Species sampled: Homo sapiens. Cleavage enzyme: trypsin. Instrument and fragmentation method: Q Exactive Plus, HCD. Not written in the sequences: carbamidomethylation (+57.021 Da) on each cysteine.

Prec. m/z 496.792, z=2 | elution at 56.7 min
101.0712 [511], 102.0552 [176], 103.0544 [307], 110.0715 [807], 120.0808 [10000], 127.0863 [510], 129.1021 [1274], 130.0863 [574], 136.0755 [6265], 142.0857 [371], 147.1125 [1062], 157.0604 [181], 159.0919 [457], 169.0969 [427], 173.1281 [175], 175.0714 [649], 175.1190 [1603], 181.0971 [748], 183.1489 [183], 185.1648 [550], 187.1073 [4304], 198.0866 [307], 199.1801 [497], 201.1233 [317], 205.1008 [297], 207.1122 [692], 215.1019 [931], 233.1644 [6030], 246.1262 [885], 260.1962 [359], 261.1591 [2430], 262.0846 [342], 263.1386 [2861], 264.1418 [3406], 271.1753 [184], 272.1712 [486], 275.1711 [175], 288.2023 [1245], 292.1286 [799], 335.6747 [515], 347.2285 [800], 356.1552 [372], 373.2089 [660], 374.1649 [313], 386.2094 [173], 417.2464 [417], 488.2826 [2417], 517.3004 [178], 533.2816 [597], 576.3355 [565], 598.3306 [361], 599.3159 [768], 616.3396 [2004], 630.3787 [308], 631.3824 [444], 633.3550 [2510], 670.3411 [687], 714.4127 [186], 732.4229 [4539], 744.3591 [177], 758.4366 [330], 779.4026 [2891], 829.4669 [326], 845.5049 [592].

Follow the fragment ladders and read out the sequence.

The precursor ion (m/z 496.792, charge 2+) has a neutral mass of 991.569 Da.

For the y series, read from the C-terminus and start from water plus a proton (19.018):
y1 147.1125: +128.0947 = K
y2 260.1962: +113.0837 = L/I
y3 347.2285: +87.0323 = S
y5 576.3355: +229.1070 = possibly Q + T
y6 633.3550: +57.0195 = G
y7 732.4229: +99.0679 = V
y8 845.5049: +113.0820 = L/I
What is left from the last y ion to MH+: 147.07 = F

b ions: N-terminus first, starting mass one proton (1.007):
b2 261.1591: +260.1518 = possibly F + L/I
b 417.2464: +156.0873 = possibly R, or G + V

These singly charged ions give only part of the sequence: FLVG[229.1070]SLK. I and L are not distinguished.

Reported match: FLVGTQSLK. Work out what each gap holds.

TQ accounts for the 229.1070 gap (calc. 229.106).
Whole peptide: calculated 991.570 Da, measured 991.569.

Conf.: 99%
Fragment matches: 101.0712 Q immonium, 120.0808 F immonium, 129.1021 y1-H2O, 130.0863 y1-NH3, 147.1125 y1, 173.1281 int(SL-CO), 201.1233 int(SL), 233.1644 a2, 260.1962 y2, 261.1591 b2, 347.2285 y3, 374.1649 int(GTQS), 417.2464 b4, 488.2826 p-NH3++, 576.3355 y5, 633.3550 y6, 714.4127 y7-H2O, 732.4229 y7, 845.5049 y8